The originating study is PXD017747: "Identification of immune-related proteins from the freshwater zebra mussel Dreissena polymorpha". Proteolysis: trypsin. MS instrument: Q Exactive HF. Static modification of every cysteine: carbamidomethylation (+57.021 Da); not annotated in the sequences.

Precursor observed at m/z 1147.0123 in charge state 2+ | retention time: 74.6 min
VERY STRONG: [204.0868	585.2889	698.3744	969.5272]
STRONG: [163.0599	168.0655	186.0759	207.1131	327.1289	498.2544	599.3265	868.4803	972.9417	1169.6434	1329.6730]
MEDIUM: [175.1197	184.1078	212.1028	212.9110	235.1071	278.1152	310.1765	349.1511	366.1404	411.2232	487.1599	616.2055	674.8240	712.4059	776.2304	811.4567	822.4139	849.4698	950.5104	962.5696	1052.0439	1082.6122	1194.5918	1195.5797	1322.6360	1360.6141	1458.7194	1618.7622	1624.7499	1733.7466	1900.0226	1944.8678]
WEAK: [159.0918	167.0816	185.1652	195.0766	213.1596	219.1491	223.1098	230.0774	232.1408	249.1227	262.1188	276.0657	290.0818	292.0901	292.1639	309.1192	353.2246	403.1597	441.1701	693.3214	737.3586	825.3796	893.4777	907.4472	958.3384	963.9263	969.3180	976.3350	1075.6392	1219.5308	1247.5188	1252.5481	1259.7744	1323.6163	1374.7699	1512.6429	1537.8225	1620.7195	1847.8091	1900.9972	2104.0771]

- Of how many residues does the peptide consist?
  20 residues.

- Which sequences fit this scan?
  AYNPNDCECSITGIISSTYK
Confidence: 99%
Other possibilities: -

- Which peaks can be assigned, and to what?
    184.1078 internal-NP-CO
  207.1131 a2
  212.1028 internal-NP
  230.0774 internal-ND
  235.1071 b2
  276.0657 internal-DC
  278.1152 internal-YN
  290.0818 internal-CE
  292.1639 y2-H2O
  310.1765 y2
  327.1289 internal-PND
  349.1511 b3
  411.2232 y3
  441.1701 internal-NPND
  487.1599 internal-PNDC
  498.2544 y4
  585.2889 y5
  616.2055 internal-PNDCE
  698.3744 y6
  776.2304 internal-PNDCEC
  811.4567 y7
  868.4803 y8
  963.9263 y17-H2O++
  969.5272 y9
  972.9417 y17++
  1082.6122 y10
  1169.6434 y11
  1329.6730 y12
  1458.7194 y13
  1618.7622 y14
  1847.8091 y16
  1944.8678 y17

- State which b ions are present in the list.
  b2 and b3.

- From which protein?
  Chitin-binding type-2 domain-containing protein (DPMN_012693, A0A9D4N697), residues 186 to 205.

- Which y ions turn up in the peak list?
  y2, y3, y4, y5, y6, y7, y8, y9, y10, y11, y12, y13, y14, y16 and y17.

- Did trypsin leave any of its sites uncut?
  No, none.